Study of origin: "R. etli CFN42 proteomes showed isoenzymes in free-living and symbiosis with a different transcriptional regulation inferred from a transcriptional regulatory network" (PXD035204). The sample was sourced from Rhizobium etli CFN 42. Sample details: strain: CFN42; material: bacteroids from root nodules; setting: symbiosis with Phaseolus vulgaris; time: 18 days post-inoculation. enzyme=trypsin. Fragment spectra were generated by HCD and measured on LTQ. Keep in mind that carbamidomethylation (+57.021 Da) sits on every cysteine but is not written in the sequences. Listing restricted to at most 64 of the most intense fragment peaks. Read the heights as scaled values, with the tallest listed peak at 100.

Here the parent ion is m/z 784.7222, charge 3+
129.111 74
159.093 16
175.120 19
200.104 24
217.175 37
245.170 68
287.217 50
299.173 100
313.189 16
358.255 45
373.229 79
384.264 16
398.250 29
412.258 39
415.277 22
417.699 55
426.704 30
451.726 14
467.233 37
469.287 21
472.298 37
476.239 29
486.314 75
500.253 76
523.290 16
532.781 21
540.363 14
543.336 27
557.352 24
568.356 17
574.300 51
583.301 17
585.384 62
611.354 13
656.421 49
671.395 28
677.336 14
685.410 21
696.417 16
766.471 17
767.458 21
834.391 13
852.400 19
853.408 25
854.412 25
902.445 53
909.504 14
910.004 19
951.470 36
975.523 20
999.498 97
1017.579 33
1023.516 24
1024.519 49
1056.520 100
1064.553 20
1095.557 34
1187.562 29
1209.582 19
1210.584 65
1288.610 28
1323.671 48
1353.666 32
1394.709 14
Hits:
#1 DRHGGEVTVLTMGPPMAEDALR, fairly confident
Modifications: none
Formula: C98H162N30O33S2
Calculated mass: 2351.1362 Da
Precursor error: +3.6 ppm
Matched intensity: 35%
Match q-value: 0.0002
From protein: Protein FixA (RHE_PD00224, Q8KIN8)
Taxon: Rhizobium etli
Order taken from the database: D1-T8, P15-L21
Ions assigned: 175.12 (y1), 417.70 (b8-H2O^2), 426.70 (b8^2), 451.73 (y8^2), 467.23 (b9-H2O^2), 476.24 (b9^2), 500.25 (y9^2), 532.78 (b10^2), 574.30 (b11-H2O^2), 583.30 (b11^2), 677.34 (b13^2), 834.39 (b8-H2O), 852.40 (b8), 902.45 (y8), 951.47 (b9), 999.50 (y9), 1056.52 (y10), 1064.55 (b10), 1187.56 (y11), 1288.61 (y12), 1353.67 (b13)